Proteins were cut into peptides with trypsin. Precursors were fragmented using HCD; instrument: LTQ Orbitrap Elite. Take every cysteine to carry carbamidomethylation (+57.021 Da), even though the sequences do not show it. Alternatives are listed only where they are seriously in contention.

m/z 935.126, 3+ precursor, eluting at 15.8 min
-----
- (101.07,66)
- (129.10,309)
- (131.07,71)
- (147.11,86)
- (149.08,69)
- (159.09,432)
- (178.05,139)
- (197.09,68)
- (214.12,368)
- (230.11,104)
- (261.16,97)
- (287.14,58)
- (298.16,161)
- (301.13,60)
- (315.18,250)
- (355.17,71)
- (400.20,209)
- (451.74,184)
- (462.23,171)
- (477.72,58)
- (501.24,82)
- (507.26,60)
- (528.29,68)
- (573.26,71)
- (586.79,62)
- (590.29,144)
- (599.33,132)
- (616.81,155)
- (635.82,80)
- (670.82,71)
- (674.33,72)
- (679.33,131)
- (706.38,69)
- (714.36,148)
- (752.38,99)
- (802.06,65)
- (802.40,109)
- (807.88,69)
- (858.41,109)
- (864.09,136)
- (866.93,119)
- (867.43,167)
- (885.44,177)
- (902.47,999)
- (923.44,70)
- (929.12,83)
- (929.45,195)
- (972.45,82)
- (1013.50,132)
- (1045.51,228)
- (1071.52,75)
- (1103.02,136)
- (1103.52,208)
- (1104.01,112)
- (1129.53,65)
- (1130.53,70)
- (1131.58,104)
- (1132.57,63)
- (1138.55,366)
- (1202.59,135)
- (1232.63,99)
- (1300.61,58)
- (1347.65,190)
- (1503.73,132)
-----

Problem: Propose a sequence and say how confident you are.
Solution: VNWKADGNSVTQGVDTTQPSKQSNNK, probability 0.99

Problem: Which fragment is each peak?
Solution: 902.47 [y(8)], 159.09 [W immonium], 214.12 [b(2)], 1138.55 [y(22)^2], 129.10 [y(1)-18], 315.18 [WK internal], 1045.51 [y(20)^2], 400.20 [b(3)], 1103.52 [y(21)^2 13C], 929.45 [prec-17^3], 1347.65 [y(12)], 451.74 [y(8)^2], 885.44 [b(8)], 462.23 [y(4)], 867.43 [b(8)-18], 616.81 [y(11)^2], 714.36 [b(6)], 590.29 [y(5)], 864.09 [y(24)^3], 1103.02 [y(21)^2], 1202.59 [y(23)^2], 1503.73 [y(14)], 1013.50 [y(9)-17], 599.33 [b(5)], 679.33 [b(13)^2], 866.93 [y(16)^2], 858.41 [y(16)-17^2], 1131.58 [y(10)], 230.11 [TQ internal], 1232.63 [y(11)], 752.38 [y(14)^2], 261.16 [y(2)], 147.11 [y(1)], 929.12 [prec-18^3], 972.45 [b(9)], 1071.52 [b(10)], 674.33 [y(12)^2], 670.82 [b(13)-17^2], 573.26 [y(5)-17], 807.88 [y(15)-17^2], 528.29 [b(4)], 197.09 [b(2)-17], 101.07 [Q immonium], 1129.53 [y(22)-18^2], 586.79 [b(11)^2], 301.13 [NW internal], 507.26 [y(9)-17^2], 1300.61 [b(12)], 287.14 [y(5)-17^2], 477.72 [b(9)-18^2]